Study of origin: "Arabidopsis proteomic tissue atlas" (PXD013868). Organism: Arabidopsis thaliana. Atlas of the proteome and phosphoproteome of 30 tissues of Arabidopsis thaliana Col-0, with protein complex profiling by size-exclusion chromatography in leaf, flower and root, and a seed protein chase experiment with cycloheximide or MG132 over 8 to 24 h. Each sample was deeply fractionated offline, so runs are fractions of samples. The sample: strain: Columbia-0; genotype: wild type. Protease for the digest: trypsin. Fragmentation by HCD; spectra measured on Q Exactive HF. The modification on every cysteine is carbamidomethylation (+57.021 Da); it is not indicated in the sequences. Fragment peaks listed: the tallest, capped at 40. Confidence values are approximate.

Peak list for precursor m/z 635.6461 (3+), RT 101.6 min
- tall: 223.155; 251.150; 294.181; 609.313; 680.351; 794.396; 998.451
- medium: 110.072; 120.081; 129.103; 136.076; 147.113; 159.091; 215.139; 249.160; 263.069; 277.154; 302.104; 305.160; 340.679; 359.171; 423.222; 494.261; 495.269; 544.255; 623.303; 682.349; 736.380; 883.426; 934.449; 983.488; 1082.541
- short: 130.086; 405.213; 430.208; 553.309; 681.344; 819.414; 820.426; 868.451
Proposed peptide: HLPFNANIDM[+15.9949]LEAEFK
Posterior probability: 99%
Modified residues: oxidation on M10
Elemental formula: C86H129N21O26S
Monoisotopic mass: 1903.9138 Da
Error: +1.4 ppm
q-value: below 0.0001
Observed mass: 1903.916 Da
Order not shown by the fragments: H1-L2, P3-F4
Identified fragments: 110.07 (H immonium), 120.08 (F immonium), 129.10 (y1-18), 130.09 (y1-17), 147.11 (y1), 223.16 (a2), 251.15 (b2), 263.07 (int. DM[+15.9949]), 277.15 (y2-17), 294.18 (y2), 305.16 (b5(2+)), 340.68 (b6(2+)), 359.17 (int. PFN), 405.21 (y3-18), 423.22 (y3), 430.21 (int. PFNA), 494.26 (y4), 495.27 (b4), 544.26 (int. PFNAN), 609.31 (b5), 623.30 (y5), 680.35 (b6), 736.38 (y6), 794.40 (b7), 883.43 (y7), 934.45 (y8-64), 998.45 (y8)